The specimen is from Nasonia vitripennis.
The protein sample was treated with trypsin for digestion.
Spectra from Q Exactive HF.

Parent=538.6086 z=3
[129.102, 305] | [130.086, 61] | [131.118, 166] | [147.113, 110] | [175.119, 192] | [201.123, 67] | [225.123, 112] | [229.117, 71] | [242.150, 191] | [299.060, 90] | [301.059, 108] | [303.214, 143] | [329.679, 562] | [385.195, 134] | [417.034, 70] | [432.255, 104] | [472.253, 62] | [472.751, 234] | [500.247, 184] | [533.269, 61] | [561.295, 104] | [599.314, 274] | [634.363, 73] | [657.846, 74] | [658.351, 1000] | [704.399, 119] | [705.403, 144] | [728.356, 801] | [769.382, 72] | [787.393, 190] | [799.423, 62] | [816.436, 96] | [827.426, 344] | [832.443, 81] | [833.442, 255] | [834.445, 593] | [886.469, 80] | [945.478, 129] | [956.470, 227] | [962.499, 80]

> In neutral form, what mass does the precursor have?
1612.804 Da, i.e. (m/z − 1.00728) × 3.

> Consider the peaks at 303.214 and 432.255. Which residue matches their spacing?
The spacing comes out at 129.041. That corresponds to glutamate (E), residue mass 129.043.

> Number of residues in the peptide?
Residues: 13.

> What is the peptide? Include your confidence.
DRVEVEVEPEEKR (0.99)

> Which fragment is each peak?
y1	175.119
int. VE-CO	201.123
int. VE	229.117
y2	303.214
y5++	329.679
y6-H2O++	385.195
y3	432.255
a4	472.253
b4	500.247
y4	561.295
b5	599.314
y5	658.351
b6	728.356
y6-H2O	769.382
y6	787.393
b7	827.426
y7	886.469
b8	956.470

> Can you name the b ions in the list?
b4, b5, b6, b7 and b8.

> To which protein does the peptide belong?
Staphylococcal nuclease domain-containing protein 1 (A0A7M7H6T8), residues 653 to 665; it is shared, with other genes numbering 1.

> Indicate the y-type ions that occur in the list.
y1, y2, y3, y4, y5, y6 and y7.

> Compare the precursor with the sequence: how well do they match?
The theoretical m/z is 538.6092, which gives an error of -1.0 ppm.